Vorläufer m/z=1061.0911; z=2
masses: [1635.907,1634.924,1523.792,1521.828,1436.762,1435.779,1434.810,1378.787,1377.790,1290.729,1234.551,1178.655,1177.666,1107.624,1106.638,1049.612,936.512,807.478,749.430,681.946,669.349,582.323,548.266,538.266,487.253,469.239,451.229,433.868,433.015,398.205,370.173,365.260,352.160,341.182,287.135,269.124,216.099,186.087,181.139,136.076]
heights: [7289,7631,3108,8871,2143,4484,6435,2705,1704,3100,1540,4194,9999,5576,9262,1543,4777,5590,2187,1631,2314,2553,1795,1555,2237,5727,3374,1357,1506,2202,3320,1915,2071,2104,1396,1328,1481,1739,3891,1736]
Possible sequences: {"AGSATVLSGSIAGLEGGSQLALR[Label:13C(6)]": "90%"}
Mods: a heavy SILAC label on R23 | Molecular formula: C83[13C]6H155N27O32 | Mass error: +6.8 ppm | Share of listed intensity explained: 63% | Backbone bonds with an ion: 14 of 22 | Observed mass: 2120.168 Da | Residues whose order the peaks leave open: A1-S3, T5-V6, G16-L20, A21-L22
Annotation: y1 (181.14), b3 (216.10), b4-H2O (269.12), b4 (287.14), y3 (365.26), b5-H2O (370.17), b6-H2O (469.24), b6 (487.25), b7-H2O (582.32), b8-H2O (669.35), y8 (807.48), y9 (936.51), y10 (1049.61), y11 (1106.64), y12 (1177.67), y13 (1290.73), y14 (1377.79), y14+i (1378.79), y15 (1434.81), y16 (1521.83), y17 (1634.92)

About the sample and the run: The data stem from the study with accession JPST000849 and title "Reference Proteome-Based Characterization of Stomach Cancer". The sample under study is from Homo sapiens. The protease used was trypsin. MS instrument: Q Exactive | fragmentation: HCD.